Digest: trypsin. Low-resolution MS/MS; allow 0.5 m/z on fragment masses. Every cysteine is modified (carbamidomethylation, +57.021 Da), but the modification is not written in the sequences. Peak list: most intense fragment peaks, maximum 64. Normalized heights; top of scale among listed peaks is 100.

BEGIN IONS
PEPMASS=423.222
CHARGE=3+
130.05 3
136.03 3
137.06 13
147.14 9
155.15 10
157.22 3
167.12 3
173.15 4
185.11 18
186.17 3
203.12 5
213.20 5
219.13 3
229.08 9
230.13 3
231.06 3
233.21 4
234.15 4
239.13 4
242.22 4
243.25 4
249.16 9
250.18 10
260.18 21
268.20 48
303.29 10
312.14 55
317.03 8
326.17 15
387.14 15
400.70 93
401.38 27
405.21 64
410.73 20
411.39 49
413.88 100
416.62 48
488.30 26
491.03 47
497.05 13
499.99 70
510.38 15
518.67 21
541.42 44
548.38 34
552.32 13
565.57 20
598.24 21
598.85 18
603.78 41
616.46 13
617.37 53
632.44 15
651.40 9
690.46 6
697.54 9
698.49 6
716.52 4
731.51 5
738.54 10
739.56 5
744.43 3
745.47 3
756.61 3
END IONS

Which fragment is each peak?
y5+ (617.37); y7++ (416.62); y9++ (548.38); y4+ (488.30); y10++ (598.85); b6++ (326.17); y1-H2O+ (137.06); b5+ (552.32); b6+ (651.40); y6+ (716.52); b2+ (173.15); b4++ (219.13)

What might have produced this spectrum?
ATK(+8.01)QDVEDAFK(+8.01) - very strong, 99%

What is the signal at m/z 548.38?
The signal at m/z 548.38 corresponds to y9++, namely the last 9 residues (KQDVEDAFK), charge 2+.

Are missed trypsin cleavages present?
Missed sites: 0.

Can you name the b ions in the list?
b2, b4, b5 and b6.